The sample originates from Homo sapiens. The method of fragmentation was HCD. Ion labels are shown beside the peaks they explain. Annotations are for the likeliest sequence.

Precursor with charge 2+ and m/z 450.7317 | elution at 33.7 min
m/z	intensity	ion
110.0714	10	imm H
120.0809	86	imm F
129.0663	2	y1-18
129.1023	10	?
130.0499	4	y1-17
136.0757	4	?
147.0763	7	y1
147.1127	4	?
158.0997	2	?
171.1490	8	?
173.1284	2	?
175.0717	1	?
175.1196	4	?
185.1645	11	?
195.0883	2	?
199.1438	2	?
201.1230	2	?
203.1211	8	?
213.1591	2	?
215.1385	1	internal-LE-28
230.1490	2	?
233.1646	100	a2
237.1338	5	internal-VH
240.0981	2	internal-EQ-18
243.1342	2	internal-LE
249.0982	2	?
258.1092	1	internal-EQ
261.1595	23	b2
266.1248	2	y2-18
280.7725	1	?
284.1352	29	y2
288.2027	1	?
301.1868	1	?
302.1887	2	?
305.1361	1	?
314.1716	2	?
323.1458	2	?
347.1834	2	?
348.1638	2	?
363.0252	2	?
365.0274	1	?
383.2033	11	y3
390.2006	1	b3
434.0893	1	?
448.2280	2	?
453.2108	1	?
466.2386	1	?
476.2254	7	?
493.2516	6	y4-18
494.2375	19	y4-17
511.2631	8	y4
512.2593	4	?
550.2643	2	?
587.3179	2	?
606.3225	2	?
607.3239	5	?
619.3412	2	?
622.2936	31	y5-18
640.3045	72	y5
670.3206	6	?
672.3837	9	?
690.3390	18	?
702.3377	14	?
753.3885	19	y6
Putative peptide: FLEQVHQ, 99%
PTMs: none; Formula: C41H61N11O12; Precursor error: -1.4 ppm; Observed mass: 899.449 Da; Residues the ladder does not order: none